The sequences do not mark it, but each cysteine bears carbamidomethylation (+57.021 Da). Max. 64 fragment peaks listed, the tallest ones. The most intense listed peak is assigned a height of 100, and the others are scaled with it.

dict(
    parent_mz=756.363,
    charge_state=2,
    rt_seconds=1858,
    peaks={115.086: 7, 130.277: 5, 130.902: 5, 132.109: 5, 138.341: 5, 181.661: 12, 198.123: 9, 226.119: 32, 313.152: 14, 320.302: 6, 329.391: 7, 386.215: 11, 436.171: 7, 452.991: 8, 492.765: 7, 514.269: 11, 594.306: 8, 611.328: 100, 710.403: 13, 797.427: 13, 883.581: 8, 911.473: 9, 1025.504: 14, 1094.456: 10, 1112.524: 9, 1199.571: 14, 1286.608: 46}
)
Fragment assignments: 198.123 a2, 226.119 b2, 313.152 b3, 386.215 y3, 514.269 y5, 594.306 y6-NH3, 611.328 y6, 710.403 y7, 797.427 y8, 911.473 y9, 1025.504 y10, 1112.524 y11, 1199.571 y12, 1286.608 y13
Top candidate: PQSSSNNSVPGAPNR
Conf.: 0.99
Backbone bonds with an ion: 10 of 14
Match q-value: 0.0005
Stretches of unproven order: P1-Q2, G11-A12, P13-R15

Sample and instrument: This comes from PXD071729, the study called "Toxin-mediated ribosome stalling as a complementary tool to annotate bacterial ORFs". This sample is of Mycobacterium tuberculosis H37Rv origin. Digestion enzyme: trypsin. The measurements were made on Orbitrap Eclipse.